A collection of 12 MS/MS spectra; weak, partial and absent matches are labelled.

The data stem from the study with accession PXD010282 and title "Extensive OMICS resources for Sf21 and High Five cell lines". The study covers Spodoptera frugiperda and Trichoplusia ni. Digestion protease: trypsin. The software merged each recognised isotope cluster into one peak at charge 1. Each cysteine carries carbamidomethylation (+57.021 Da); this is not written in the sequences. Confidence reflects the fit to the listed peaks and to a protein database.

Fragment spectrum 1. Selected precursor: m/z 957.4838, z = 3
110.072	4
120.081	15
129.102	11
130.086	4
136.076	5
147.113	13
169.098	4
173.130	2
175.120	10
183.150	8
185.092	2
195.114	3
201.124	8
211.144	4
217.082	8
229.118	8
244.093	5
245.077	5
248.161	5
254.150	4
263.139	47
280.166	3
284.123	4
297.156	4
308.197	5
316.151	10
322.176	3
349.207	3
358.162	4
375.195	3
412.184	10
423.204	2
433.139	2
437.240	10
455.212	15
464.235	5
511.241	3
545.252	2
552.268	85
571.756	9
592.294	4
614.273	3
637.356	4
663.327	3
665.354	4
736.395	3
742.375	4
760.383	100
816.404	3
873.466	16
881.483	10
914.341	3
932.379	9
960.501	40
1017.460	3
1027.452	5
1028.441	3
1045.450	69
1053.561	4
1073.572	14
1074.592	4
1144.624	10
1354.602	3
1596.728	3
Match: VNGEM[Oxidation]GLDDLPPIEDLAISLPAQDTTK at M+2 - fair / VN[Deamidated]GEM[Oxidation]GLDDLPPIEDLAISLPAQDTTK at M+1 - speculative
Either deamidation, or the instrument picked a heavier isotope.
Peak identities (best match): 129.102 = y1-H2O, 130.086 = y1-NH3, 147.113 = y1, 248.161 = y2, 297.156 = internal-PAQ, 308.197 = internal-LPP, 349.207 = y3, 358.162 = internal-IED, 412.184 = internal-PAQD, 437.240 = y8^2, 455.212 = internal-PIED, 464.235 = y4, 552.268 = internal-PPIED, 592.294 = y5, 663.327 = y6, 665.354 = internal-PPIEDL, 742.375 = y7-H2O, 760.383 = y7, 873.466 = y8, 960.501 = y9, 1073.572 = y10, 1144.624 = y11

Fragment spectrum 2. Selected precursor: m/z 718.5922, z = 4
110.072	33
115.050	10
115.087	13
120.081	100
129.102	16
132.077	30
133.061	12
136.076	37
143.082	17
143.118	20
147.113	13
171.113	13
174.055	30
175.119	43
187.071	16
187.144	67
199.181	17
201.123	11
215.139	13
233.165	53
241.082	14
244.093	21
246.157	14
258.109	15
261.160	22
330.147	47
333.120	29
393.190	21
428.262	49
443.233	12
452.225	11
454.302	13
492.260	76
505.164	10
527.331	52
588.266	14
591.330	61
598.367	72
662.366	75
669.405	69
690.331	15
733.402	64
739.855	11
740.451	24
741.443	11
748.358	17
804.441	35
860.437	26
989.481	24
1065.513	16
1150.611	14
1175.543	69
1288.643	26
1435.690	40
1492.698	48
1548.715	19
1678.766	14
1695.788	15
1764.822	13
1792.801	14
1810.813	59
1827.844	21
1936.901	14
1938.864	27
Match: NW[Dioxidation]GDAAVSLHHISAGFDQEAAAVVM[Oxidation]AR - good
Theoretical neutral mass: 2870.3406 Da; Error: -0.3 ppm
Peak identities: 110.072 = imm(H), 120.081 = imm(F), 175.119 = y1, 244.093 = internal-GDA, 246.157 = y2, 258.109 = internal-DAA, 333.120 = b2, 393.190 = y3, 428.262 = y4-CH4SO, 492.260 = y4, 505.164 = b4, 527.331 = y5-CH4SO, 591.330 = y5, 598.367 = y6-CH4SO, 662.366 = y6, 669.405 = y7-CH4SO, 733.402 = y7, 804.441 = y8, 1548.715 = b15, 1678.766 = b16-NH3, 1695.788 = b16, 1792.801 = b17-H2O, 1810.813 = b17, 1938.864 = b18

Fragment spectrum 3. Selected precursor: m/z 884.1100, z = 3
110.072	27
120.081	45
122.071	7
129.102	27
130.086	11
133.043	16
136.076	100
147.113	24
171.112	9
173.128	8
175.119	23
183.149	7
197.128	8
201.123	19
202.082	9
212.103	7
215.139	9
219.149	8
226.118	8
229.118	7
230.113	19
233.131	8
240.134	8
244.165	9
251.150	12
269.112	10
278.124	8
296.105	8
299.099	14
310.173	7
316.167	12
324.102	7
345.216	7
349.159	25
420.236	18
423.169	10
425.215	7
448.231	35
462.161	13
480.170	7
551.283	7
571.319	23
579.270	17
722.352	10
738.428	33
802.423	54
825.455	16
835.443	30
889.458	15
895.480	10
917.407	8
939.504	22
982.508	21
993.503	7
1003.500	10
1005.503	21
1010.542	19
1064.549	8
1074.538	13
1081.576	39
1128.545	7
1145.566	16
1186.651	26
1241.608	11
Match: LHSVNNGIFVCYVAANSPAAM[Oxidation]AGLR at M+2 - firm
Theoretical neutral mass: 2647.2999 Da
Peak identities: 110.072 = imm(H), 120.081 = imm(F), 133.043 = imm(C(cam)), 136.076 = imm(Y), 171.112 = internal-GI, 175.119 = y1, 202.082 = internal-NS, 240.134 = internal-PAA, 251.150 = b2, 296.105 = internal-CY-CO, 324.102 = internal-CY, 423.169 = internal-VCY, 722.352 = b7, 738.428 = y8-CH4SO, 802.423 = y8, 825.455 = y9-CH4SO, 835.443 = b8, 889.458 = y9, 939.504 = y10-CH4SO, 982.508 = b9, 1003.500 = y10, 1010.542 = y11-CH4SO, 1064.549 = b10-NH3, 1074.538 = y11, 1081.576 = b10, 1128.545 = y12-NH3, 1145.566 = y12, 1241.608 = b11

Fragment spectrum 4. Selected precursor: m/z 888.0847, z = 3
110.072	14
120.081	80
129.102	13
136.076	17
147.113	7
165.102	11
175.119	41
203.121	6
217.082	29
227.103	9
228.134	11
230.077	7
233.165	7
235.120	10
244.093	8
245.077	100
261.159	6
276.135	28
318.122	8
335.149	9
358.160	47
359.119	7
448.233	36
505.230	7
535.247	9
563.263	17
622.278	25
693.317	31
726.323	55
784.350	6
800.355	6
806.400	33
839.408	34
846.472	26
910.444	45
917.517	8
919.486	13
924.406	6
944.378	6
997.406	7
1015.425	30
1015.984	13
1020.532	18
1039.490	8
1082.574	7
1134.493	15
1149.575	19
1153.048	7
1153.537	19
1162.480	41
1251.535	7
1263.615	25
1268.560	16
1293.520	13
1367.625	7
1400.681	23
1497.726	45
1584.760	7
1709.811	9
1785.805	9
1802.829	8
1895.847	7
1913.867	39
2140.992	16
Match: DEIFQVQW[Dioxidation]SPHNETILASSGTDR - good
Theoretical neutral mass: 2661.2307 Da; Error: +0.6 ppm
Peak identities: 110.072 = imm(H), 120.081 = imm(F), 175.119 = y1, 217.082 = a2, 228.134 = internal-QV, 233.165 = internal-IF-CO, 235.120 = internal-PH, 244.093 = internal-NE, 245.077 = b2, 261.159 = internal-IF, 276.135 = internal-FQ, 358.160 = b3, 505.230 = b4, 535.247 = y5, 622.278 = y6, 693.317 = y7, 806.400 = y8, 919.486 = y9, 1020.532 = y10, 1149.575 = y11, 1153.048 = y20^2, 1263.615 = y12, 1400.681 = y13, 1497.726 = y14, 1584.760 = y15, 1785.805 = y16-NH3, 1802.829 = y16, 1913.867 = y17-NH3, 2140.992 = y19-NH3

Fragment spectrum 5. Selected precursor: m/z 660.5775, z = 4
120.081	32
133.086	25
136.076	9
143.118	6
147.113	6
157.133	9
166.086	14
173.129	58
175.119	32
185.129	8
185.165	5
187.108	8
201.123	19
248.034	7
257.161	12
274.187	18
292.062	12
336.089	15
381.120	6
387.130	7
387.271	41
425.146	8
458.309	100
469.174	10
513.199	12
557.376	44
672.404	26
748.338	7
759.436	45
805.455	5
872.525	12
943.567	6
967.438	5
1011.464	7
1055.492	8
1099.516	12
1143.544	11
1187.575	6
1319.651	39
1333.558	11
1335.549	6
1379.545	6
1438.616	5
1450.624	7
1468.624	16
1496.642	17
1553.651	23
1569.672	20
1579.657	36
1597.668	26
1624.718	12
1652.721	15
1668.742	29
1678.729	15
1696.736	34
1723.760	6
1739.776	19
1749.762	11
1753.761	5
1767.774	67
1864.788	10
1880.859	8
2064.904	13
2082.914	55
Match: SLEEEPNSPLAQYTVALSDVALVR with a calcium ion in place of two protons (+37.947 Da) (unlocalised) - good
Peak identities: 136.076 = imm(Y), 157.133 = internal-LA-CO, 173.129 = a2, 175.119 = y1, 185.129 = internal-LA, 201.123 = b2, 257.161 = y2-NH3, 274.187 = y2, 387.271 = y3, 458.309 = y4, 557.376 = y5, 672.404 = y6, 759.436 = y7, 872.525 = y8, 1333.558 = b12, 1569.672 = a14, 1579.657 = b14-H2O, 1597.668 = b14, 1668.742 = a15, 1678.729 = b15-H2O, 1696.736 = b15, 1739.776 = a16, 1749.762 = b16-H2O, 1767.774 = b16, 1880.859 = b17, 2064.904 = b19-H2O, 2082.914 = b19

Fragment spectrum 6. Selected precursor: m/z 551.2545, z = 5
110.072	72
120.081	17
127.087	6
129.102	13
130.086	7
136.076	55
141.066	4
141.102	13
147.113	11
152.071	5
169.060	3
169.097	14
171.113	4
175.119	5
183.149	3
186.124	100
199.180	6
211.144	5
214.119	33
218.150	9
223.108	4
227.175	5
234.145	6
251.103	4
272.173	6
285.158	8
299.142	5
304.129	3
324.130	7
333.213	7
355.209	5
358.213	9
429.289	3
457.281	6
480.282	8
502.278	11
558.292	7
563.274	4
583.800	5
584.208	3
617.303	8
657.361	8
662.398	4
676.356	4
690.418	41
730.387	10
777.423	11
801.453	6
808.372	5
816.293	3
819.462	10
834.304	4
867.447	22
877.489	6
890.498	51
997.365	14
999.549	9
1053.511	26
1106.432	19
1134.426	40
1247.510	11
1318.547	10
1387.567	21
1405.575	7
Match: EGYDHSYYHIASYIGEHLDFHAK - tentative
Peak identities: 110.072 = imm(H), 120.081 = imm(F), 129.102 = y1-H2O, 130.086 = y1-NH3, 136.076 = imm(Y), 147.113 = y1, 169.060 = b2-H2O, 171.113 = internal-IG, 218.150 = y2, 223.108 = internal-SY-CO, 251.103 = internal-SY, 324.130 = internal-GEH, 355.209 = y3, 502.278 = y4, 583.800 = y10^2, 584.208 = b5-H2O, 617.303 = y5, 730.387 = y6, 834.304 = b7-H2O, 867.447 = y7, 997.365 = b8-H2O, 1053.511 = y9, 1134.426 = b9-H2O, 1247.510 = b10-H2O, 1318.547 = b11-H2O, 1405.575 = b12-H2O

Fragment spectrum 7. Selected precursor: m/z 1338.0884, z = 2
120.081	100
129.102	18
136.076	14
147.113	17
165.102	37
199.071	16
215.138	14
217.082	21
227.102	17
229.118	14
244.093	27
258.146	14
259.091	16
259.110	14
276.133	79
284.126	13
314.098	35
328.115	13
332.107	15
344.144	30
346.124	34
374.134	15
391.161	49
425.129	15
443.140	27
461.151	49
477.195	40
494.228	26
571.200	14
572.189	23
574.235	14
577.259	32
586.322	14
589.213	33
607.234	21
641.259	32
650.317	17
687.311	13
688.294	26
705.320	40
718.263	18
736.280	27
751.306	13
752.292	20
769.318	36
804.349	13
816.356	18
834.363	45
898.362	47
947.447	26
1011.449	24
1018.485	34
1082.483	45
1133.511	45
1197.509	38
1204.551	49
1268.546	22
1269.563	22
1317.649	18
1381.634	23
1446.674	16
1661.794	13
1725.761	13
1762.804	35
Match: FQDSEEITSQELADALEQM[Oxidation]W[Dioxidation]EK - good
Theoretical neutral mass: 2674.1592 Da; Error: +1.1 ppm
Peak identities: 120.081 = imm(F), 129.102 = y1-H2O, 147.113 = y1, 199.071 = internal-SE-H2O, 215.138 = internal-IT, 217.082 = internal-SE, 244.093 = internal-QD, 258.146 = y2-H2O, 259.091 = internal-EE, 259.110 = b2-NH3, 276.133 = b2, 314.098 = internal-DSE-H2O, 328.115 = internal-SEE-H2O, 332.107 = internal-DSE, 346.124 = internal-SEE, 374.134 = b3-NH3, 391.161 = b3, 461.151 = internal-DSEE, 477.195 = y3-NH3, 494.228 = y3, 577.259 = y4-CH4SO, 607.234 = b5, 641.259 = y4, 705.320 = y5-CH4SO, 718.263 = b6-H2O, 736.280 = b6, 751.306 = y5-H2O, 752.292 = y5-NH3, 769.318 = y5, 834.363 = y6-CH4SO, 898.362 = y6, 947.447 = y7-CH4SO, 1011.449 = y7, 1018.485 = y8-CH4SO, 1082.483 = y8, 1133.511 = y9-CH4SO, 1197.509 = y9, 1204.551 = y10-CH4SO, 1268.546 = y10, 1381.634 = y11, 1446.674 = y12-CH4SO, 1725.761 = y14, 1762.804 = y15-CH4SO

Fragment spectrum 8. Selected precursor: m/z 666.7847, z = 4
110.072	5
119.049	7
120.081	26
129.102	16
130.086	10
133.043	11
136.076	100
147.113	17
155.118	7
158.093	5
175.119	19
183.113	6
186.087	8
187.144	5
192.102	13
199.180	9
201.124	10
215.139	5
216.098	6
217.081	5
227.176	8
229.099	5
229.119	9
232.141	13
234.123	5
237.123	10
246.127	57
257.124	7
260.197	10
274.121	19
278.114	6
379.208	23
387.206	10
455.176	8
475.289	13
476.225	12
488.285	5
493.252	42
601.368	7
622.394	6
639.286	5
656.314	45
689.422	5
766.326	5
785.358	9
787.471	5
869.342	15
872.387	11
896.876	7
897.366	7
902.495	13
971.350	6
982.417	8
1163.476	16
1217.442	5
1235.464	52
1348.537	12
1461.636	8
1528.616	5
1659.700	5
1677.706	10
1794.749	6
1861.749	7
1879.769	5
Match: YTNFNTNINDILSEDSEYNFGR plus a calcium ion in place of two protons (+37.947 Da), site not determined - good
Peak identities: 120.081 = imm(F), 136.076 = imm(Y), 158.093 = y1-NH3, 175.119 = y1, 183.113 = internal-LS-H2O, 199.180 = internal-IL-CO, 201.124 = internal-LS, 216.098 = internal-TN, 217.081 = internal-SE, 227.176 = internal-IL, 232.141 = y2, 237.123 = a2, 278.114 = internal-YN, 379.208 = y3, 476.225 = y4-NH3, 493.252 = y4, 639.286 = y5-NH3, 656.314 = y5, 785.358 = y6, 872.387 = y7, 896.876 = y15-NH3^2, 1217.442 = b10-H2O, 1235.464 = b10, 1348.537 = b11, 1461.636 = b12, 1659.700 = b14-H2O, 1677.706 = b14, 1861.749 = b16-H2O, 1879.769 = b16

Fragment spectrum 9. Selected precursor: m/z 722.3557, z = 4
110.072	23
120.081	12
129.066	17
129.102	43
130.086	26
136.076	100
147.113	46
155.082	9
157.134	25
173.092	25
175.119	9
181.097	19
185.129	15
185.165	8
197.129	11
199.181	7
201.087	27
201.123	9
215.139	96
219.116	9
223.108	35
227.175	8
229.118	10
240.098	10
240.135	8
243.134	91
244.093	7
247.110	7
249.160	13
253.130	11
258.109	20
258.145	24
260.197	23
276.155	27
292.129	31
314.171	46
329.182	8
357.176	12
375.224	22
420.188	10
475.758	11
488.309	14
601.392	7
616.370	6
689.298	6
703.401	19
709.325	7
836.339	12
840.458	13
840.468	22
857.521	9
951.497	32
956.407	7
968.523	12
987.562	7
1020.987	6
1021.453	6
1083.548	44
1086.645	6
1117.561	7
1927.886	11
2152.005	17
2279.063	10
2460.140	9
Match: LEALYQQLDDKDEEIN[Deamidated]QHSQLVEK - firm
Theoretical neutral mass: 2885.3931 Da; Error: +0.2 ppm
Peak identities: 110.072 = imm(H), 129.102 = y1-H2O, 130.086 = y1-NH3, 136.076 = imm(Y), 147.113 = y1, 157.134 = internal-AL-CO, 173.092 = internal-EA-CO, 185.129 = internal-AL, 201.087 = internal-EA, 201.123 = internal-LD-CO, 215.139 = a2, 229.118 = internal-LD, 243.134 = b2, 244.093 = internal-N[Deamidated]Q, 258.145 = y2-H2O, 276.155 = y2, 292.129 = internal-YQ, 314.171 = b3, 329.182 = internal-SQL, 357.176 = internal-QLD, 375.224 = y3, 420.188 = internal-YQQ, 475.758 = y8-H2O^2, 488.309 = y4, 616.370 = y5, 703.401 = y6, 840.458 = y7, 951.497 = y8-NH3, 968.523 = y8, 1020.987 = y17^2, 1083.548 = y9, 1927.886 = y16, 2152.005 = y18-NH3, 2279.063 = y19-H2O, 2460.140 = y20

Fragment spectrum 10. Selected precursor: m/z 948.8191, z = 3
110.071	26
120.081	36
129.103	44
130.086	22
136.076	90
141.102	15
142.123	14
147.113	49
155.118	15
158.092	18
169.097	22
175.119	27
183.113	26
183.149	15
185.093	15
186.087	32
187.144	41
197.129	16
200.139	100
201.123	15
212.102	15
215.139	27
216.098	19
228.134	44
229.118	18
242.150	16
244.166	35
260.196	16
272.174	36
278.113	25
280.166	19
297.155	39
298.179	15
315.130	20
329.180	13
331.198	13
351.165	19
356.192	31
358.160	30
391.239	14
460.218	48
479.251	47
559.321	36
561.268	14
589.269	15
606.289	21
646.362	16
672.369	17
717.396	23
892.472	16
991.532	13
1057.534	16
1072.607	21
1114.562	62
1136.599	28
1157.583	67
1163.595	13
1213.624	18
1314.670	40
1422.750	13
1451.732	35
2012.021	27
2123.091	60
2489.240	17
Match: ITGGYN[Deamidated]LPAQYVIHTVGPQDASPAMLK at M+2 - speculative / ITGGYNLPAQYVIHTVGPQDASPAMLK at M+3 - speculative / ITGGYNLPAQ[Deamidated]YVIHTVGPQDASPAMLK at M+2 - speculative
Either deamidation, or the instrument picked a heavier isotope.
Peak identities (best match): 110.071 = imm(H), 129.103 = y1-H2O, 130.086 = y1-NH3, 136.076 = imm(Y), 147.113 = y1, 187.144 = a2, 197.129 = b2-H2O, 215.139 = b2, 216.098 = internal-TGG, 244.166 = a3, 260.196 = y2, 278.113 = internal-GGY, 280.166 = y5^2, 297.155 = internal-PAQ, 315.130 = internal-QDA, 329.180 = b4, 391.239 = y3, 460.218 = internal-PAQY, 559.321 = y5, 646.362 = y6, 672.369 = internal-PAQYVI, 717.396 = y7, 1057.534 = y10, 1114.562 = y11, 1213.624 = y12, 1314.670 = y13, 1451.732 = y14, 2123.091 = y20

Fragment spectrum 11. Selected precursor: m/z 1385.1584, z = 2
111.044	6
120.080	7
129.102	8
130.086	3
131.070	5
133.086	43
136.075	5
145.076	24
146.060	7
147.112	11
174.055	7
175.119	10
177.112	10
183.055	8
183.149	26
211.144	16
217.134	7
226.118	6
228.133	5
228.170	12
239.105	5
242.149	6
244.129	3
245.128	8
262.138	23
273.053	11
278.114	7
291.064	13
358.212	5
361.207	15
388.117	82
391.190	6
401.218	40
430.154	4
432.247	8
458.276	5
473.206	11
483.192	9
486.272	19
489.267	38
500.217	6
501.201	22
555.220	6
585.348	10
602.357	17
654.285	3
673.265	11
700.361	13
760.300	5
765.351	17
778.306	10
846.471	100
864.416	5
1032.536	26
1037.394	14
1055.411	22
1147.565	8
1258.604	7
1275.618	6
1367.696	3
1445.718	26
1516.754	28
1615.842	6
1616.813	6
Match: M[Oxidation]DPLW[Dioxidation]SNYVVAGIQDGEPFLGAVDK - good
Theoretical neutral mass: 2768.3003 Da; Error: +0.7 ppm
Peak identities: 120.080 = imm(F), 129.102 = y1-H2O, 130.086 = y1-NH3, 136.075 = imm(Y), 147.112 = y1, 183.149 = internal-PL-CO, 211.144 = internal-PL, 217.134 = internal-PF-CO, 228.133 = internal-VAG, 242.149 = internal-IQ, 244.129 = y2-H2O, 245.128 = internal-PF, 262.138 = y2, 278.114 = internal-NY, 358.212 = internal-PFL, 361.207 = y3, 430.154 = internal-QDGE, 432.247 = y4, 473.206 = b4, 486.272 = internal-PFLGA, 489.267 = y5, 602.357 = y6, 673.265 = b5-H2O, 760.300 = b6-H2O, 778.306 = b6, 846.471 = y8, 1032.536 = y10, 1037.394 = b8-H2O, 1055.411 = b8, 1147.565 = y11, 1258.604 = y12-NH3, 1275.618 = y12, 1445.718 = y14, 1516.754 = y15, 1615.842 = y16

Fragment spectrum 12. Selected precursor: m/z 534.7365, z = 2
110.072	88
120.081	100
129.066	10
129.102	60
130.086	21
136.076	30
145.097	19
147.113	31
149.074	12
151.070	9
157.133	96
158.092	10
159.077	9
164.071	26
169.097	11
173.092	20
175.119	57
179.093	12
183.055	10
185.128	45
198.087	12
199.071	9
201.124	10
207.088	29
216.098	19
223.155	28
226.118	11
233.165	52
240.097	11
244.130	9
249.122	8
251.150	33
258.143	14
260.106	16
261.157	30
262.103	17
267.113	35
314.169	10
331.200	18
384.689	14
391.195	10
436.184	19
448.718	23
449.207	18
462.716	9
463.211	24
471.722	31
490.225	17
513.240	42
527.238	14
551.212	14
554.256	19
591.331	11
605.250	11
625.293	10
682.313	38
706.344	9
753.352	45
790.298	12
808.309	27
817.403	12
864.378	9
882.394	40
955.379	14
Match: LFEQDCEK - good
Theoretical neutral mass: 1067.4594 Da; Error: -0.9 ppm
Peak identities: 120.081 = imm(F), 129.102 = y1-H2O, 130.086 = y1-NH3, 147.113 = y1, 233.165 = a2, 258.143 = y2-H2O, 261.157 = b2, 436.184 = y3, 551.212 = y4, 790.298 = y6-H2O, 808.309 = y6, 955.379 = y7